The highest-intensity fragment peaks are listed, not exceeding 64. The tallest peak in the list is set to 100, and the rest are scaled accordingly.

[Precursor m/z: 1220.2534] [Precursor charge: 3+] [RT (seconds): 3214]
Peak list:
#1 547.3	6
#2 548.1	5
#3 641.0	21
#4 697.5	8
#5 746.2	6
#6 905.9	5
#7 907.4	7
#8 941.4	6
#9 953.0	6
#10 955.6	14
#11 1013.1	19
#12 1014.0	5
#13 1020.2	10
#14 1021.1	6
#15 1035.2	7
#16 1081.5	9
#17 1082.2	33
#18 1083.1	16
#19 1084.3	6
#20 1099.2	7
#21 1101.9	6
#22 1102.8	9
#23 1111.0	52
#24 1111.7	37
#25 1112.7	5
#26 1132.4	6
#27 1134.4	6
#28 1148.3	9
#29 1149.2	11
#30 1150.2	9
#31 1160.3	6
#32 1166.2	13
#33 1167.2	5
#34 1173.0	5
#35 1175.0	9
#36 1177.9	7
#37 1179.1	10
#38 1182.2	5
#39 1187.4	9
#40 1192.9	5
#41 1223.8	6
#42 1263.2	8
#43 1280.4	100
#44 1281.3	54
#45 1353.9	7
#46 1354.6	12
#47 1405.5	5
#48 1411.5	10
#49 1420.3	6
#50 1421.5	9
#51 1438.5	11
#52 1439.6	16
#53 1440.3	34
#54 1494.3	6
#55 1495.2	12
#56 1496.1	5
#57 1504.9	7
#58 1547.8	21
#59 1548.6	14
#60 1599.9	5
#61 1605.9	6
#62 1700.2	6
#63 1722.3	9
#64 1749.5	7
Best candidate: QSSM(ox)DSEGNFNPQPVDTSNITIPEKLEYFINK
Probability: 90%
Chemical formula: C159H244N40O57S | Share of listed intensity explained: 44% | Bonds covered: 13 of 31 | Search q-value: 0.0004 | From protein: Ryanodine receptor 2 (Ryr2, E9Q401) | Precursor neutral mass: 3657.738 Da | Stretches of unproven order: Q1-S2, S3-D5, S6-E7, P14-V15, T17-T21, P23-K32
Ion assignments: 1280.4 y10 or y22^2+ | 1111.0 y19^2+ | 1547.8 y27^2+ | 641.0 y10^2+ | 1013.1 y17^2+ | 1439.6 y25^2+ | 955.6 y16^2+ | 1166.2 y20-H2O^2+ | 1354.6 y23^2+ | 1438.5 b13 | 1411.5 y24^2+ | 1421.5 b13-NH3 | 1722.3 y30^2+ | 1175.0 y20^2+ | 697.5 y11^2+ | 1099.2 b10 | 1749.5 b16 | 1223.8 y21^2+ | 547.3 b5-H2O

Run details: The sample was sourced from Mus musculus. Sample conditions: material: heart ventricle lysate. Proteolysis: trypsin. The peptide ions were fragmented by CID; the mass spectrometer was LTQ Orbitrap Discovery. Fragments were measured at unit resolution, so match them within 0.5 m/z.